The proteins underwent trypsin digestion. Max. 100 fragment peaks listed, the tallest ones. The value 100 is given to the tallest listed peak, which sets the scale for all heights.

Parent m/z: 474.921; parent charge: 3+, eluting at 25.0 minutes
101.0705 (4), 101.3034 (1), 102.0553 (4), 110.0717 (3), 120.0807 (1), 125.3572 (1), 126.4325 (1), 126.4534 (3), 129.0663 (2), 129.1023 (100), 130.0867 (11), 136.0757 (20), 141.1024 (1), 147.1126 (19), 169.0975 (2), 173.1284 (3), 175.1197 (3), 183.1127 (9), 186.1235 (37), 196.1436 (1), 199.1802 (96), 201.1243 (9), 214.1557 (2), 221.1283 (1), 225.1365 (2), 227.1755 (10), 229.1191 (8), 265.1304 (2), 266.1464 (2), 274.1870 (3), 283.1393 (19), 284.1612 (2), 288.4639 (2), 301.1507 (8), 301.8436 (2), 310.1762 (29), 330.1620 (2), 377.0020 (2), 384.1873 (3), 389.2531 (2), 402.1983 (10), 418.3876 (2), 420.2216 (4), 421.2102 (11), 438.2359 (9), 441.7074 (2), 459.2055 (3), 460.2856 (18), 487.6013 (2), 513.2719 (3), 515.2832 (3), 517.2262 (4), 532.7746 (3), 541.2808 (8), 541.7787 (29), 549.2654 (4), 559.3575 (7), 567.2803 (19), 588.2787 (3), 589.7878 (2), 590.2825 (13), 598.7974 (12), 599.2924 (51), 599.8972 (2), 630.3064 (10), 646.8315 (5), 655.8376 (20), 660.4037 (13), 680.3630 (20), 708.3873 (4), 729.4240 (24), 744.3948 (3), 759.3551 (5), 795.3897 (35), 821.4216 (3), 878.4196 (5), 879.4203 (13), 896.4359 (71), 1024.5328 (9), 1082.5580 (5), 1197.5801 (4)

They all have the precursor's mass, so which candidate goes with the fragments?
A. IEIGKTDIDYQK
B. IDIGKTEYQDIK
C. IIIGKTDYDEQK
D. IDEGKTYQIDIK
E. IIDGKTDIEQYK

Candidate E, IIDGKTDIEQYK.

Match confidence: 0.99
Identified fragments: 101.0705 Q immonium; 102.0553 E immonium; 129.1023 y1-H2O+; 130.0867 y1-NH3+; 136.0757 Y immonium; 147.1126 y1+; 186.1235 internal-GK; 199.1802 a2+; 201.1243 internal-ID-CO; 227.1755 b2+; 229.1191 internal-ID; 301.1507 internal-DGK; 310.1762 y2+; 402.1983 internal-DGKT; 420.2216 y3-H2O+; 421.2102 y3-NH3+; 438.2359 y3+; 541.2808 y9++; 549.2654 y4-H2O+; 567.2803 y4+; 589.7878 y10-H2O++; 590.2825 y10-NH3++; 598.7974 y10++; 630.3064 b11-NH3++; 680.3630 y5+; 795.3897 y6+; 878.4196 y7-H2O+; 896.4359 y7+; 1024.5328 y8+